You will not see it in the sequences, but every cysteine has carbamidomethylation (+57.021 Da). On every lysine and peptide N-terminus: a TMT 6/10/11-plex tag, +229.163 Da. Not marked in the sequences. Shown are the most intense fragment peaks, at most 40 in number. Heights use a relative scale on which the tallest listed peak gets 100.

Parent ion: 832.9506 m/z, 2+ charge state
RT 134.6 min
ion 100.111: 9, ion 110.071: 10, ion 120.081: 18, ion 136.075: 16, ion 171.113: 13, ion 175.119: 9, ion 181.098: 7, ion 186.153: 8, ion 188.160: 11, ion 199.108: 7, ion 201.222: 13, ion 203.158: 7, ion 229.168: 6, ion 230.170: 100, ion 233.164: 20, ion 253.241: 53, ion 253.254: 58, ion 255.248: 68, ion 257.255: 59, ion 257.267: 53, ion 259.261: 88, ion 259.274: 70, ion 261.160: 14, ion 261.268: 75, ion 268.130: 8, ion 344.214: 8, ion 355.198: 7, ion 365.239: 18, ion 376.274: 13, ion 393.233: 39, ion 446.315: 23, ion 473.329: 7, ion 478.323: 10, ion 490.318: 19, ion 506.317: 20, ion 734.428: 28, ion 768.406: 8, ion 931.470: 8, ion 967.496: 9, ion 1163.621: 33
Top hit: YIIDYYDGGK
Match probability: 99%
Modified residues: only the fixed ones
Explained intensity: 27%
Bonds covered: 6 of 9
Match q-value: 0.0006
Species: Mytilus galloprovincialis
Precursor neutral mass: 1663.887 Da
Fragment matches: 136.075: Y immonium, 230.170: tag ion, 365.239: a1, 376.274: y1, 393.233: b1, 478.323: a2, 490.318: y3, 506.317: b2, 734.428: b4, 768.406: y5, 931.470: y6

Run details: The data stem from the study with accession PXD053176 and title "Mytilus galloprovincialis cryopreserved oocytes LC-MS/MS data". The sample was obtained from Mytilus galloprovincialis. Recorded for this sample: material: oocytes; multiplexed conditions: seawater control, DMSO 1.5 M, ethylene glycol 1.5 M, each cryoprotectant with flash freezing or monitored slow freezing; fraction: 5. Digestion enzyme: trypsin. Spectra were acquired on LTQ Orbitrap Elite.